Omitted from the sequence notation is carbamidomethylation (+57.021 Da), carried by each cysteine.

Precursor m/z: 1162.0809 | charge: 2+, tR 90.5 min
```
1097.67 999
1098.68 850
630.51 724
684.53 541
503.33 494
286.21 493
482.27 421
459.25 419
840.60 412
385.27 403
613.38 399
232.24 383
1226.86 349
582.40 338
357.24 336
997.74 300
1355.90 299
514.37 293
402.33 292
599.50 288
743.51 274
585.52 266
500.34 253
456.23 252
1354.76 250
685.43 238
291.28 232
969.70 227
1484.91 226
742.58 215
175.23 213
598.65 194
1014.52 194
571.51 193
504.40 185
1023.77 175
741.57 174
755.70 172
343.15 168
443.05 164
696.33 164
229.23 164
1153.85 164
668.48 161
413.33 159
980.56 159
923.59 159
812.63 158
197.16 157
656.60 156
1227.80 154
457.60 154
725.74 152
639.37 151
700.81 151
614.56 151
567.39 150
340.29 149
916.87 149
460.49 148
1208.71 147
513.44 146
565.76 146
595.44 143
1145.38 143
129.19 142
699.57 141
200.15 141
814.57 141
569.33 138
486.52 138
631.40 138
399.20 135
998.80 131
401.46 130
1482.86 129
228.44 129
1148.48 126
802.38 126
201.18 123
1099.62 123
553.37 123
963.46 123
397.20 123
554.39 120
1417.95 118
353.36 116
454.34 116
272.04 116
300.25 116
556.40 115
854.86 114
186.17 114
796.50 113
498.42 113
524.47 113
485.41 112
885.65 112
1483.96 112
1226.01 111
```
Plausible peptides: {"DLGVDLAGVEGAEPDAALGNGGLGR": "99%"}
Calculated mass: 2322.1452 Da; Matched intensity: 46%; Source protein: Alpha-1,4 glucan phosphorylase (glgP, A0A2N9AT72); Species: Methylorubrum extorquens; Precursor neutral mass: 2322.147 Da; Order taken from the database: D1-L2, G11-E13, P14-D15, G19-N20, G22-L23
Ions assigned:
* 175.23 = y1
* 229.23 = b2
* 232.24 = y2
* 286.21 = b3
* 385.27 = b4
* 402.33 = y4
* 459.25 = y5
* 482.27 = b5-H2O
* 500.34 = b5
* 556.40 = y6-NH3
* 595.44 = b6-H2O
* 613.38 = b6
* 614.56 = b6 M+1
* 630.51 = y7
* 631.40 = y7 M+1
* 684.53 = b7
* 685.43 = b7 M+1
* 741.57 = b8
* 742.58 = y16^2
* 743.51 = y8
* 796.50 = y9-H2O
* 812.63 = a9
* 814.57 = y9
* 840.60 = b9
* 885.65 = y10
* 969.70 = b10
* 1097.67 = y12
* 1098.68 = y12 M+1
* 1208.71 = b13-H2O or y13-H2O
* 1226.86 = y13 or b13
* 1354.76 = y15

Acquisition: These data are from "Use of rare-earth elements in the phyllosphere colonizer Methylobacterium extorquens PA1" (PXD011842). Species of origin: Methylorubrum extorquens PA1. Conditions of this sample: strain: PA1; material: bacterial cells. Enzyme: trypsin. Instrument = Orbitrap Fusion; fragmentation = HCD. Fragment masses are of low resolution, good to about 0.5 m/z.